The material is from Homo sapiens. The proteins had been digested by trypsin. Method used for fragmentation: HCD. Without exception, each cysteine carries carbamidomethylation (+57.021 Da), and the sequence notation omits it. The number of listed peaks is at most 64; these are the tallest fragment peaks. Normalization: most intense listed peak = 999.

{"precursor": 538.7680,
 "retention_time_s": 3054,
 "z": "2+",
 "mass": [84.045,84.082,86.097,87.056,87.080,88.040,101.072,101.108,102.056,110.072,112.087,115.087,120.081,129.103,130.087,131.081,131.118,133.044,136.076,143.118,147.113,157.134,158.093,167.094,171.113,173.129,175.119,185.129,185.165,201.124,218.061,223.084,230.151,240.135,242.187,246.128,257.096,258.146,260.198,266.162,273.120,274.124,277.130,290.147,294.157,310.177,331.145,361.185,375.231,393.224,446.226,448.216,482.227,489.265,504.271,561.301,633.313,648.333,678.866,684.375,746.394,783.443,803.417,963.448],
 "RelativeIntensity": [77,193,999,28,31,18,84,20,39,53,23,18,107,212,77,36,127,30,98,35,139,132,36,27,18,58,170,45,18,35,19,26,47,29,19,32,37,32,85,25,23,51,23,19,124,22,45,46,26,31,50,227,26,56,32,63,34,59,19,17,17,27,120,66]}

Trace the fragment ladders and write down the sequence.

The precursor at m/z 538.7680 with charge 2+ has a neutral mass of 1075.521 Da.

y-ion series, C-terminus onward, starting at 19.018 (water plus a proton):
y1 147.113: +128.095 = K
y2 260.198: +113.085 = L/I
y4 504.271: +244.073 = a gap (could be D + E, or M(+15.99) + P, in either order)
y5 633.313: +129.042 = E
y6 746.394: +113.081 = L/I
y7 803.417: +57.023 = G
y8 963.448: +160.031 = C(+57.02)
Last y ion to whole peptide (MH+): 113.08 = L/I

b series, read from the N-terminus, beginning at a proton (1.007):
b2 274.124: +273.117 = a gap (could be C(+57.02) + L/I, or S + W, in either order)
b3 331.145: +57.021 = G

Sequence with mass gaps: LCGLE[244.073]LK. Mass does not tell L from I, so L stands for either.

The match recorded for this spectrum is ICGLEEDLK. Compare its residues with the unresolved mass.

- ED: calculated 244.070, observed 244.073
Whole peptide: calculated 1075.522 Da, measured 1075.521.

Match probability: 0.99
Identified fragments: 84.05 = E-H2O immonium, 84.08 = K-NH3 immonium, 86.10 = L/I immonium, 88.04 = D immonium, 101.11 = K immonium, 102.06 = E immonium, 129.10 = y_1-H2O, 130.09 = y_1-NH3, 133.04 = C(cam) immonium, 147.11 = y_1, 242.19 = y_2-H2O, 246.13 = a_2, 260.20 = y_2, 274.12 = b_2, 331.15 = b_3, 482.23 = y_8^2, 504.27 = y_4, 633.31 = y_5, 746.39 = y_6, 803.42 = y_7, 963.45 = y_8